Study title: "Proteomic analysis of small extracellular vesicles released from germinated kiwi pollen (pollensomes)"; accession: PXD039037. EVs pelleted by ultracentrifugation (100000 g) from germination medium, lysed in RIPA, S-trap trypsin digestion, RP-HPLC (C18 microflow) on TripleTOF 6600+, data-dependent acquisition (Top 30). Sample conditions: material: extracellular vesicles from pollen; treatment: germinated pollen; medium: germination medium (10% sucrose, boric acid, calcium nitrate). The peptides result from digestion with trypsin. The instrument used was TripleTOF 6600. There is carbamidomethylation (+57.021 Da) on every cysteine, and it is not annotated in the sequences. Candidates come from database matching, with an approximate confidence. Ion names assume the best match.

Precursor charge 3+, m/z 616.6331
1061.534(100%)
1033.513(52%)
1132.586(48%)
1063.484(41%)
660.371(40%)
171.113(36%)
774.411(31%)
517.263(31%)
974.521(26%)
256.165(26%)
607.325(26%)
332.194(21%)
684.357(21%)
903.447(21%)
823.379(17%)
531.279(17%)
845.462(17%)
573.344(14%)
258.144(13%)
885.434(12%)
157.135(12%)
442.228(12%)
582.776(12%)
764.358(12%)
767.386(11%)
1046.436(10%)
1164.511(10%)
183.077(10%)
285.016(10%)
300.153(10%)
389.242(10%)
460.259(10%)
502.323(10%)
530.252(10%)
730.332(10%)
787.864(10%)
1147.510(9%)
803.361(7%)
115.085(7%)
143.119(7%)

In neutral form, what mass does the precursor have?
Neutral mass = 3 × (m/z − 1.00728) = 1846.877 Da.

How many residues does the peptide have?
A total of 17 residues.

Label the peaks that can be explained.
y3 +GQK: 332.194
y4 +Q: 460.259
y5 +L: 573.344
y6 +S: 660.371
y7 +N: 774.411
y8 +E: 903.447
y9 +C: 1063.484
y10 +T: 1164.511
y10++: 582.776
b3 +AAI: 256.165
b5 +AD: 442.228
b7 +IE: 684.357
y2-NH3: 258.144
y8-H2O: 885.434
y10-NH3: 1147.510
y14-H2O++: 787.864
b8-H2O: 767.386
a2: 115.085

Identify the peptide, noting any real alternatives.
1. AAIADIETCENSLQGQK (near certain, 99%)

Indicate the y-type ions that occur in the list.
y3, y4, y5, y6, y7, y8, y9 and y10.